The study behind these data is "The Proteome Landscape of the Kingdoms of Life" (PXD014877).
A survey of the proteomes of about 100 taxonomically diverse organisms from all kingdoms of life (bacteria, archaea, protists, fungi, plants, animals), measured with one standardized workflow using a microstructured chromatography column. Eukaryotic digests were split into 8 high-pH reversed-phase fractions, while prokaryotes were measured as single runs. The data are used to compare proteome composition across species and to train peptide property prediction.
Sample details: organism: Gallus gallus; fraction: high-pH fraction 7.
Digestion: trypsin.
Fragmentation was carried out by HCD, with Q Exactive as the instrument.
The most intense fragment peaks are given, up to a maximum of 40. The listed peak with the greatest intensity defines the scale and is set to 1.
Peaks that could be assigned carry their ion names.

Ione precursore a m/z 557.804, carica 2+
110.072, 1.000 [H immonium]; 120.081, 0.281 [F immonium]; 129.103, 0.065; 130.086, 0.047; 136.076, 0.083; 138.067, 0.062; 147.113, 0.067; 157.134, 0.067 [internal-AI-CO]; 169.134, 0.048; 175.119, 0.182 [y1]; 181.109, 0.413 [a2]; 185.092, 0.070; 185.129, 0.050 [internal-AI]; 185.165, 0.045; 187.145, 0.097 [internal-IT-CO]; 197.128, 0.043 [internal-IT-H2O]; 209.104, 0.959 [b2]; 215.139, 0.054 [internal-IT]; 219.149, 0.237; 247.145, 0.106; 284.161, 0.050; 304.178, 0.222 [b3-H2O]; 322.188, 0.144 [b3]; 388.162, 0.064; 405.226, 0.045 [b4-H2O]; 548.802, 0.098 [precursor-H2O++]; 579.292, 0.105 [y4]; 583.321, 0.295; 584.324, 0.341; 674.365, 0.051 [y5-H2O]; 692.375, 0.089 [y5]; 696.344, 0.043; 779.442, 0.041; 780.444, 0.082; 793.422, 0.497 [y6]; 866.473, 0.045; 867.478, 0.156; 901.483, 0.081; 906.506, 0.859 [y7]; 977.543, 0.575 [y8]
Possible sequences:
#1 HAITIFQER [99%]
Modified residues: none; Chemical formula: C50H79N15O14; Bonds covered: 6 of 8; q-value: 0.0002; Species: Gallus gallus; Observed mass: 1113.593 Da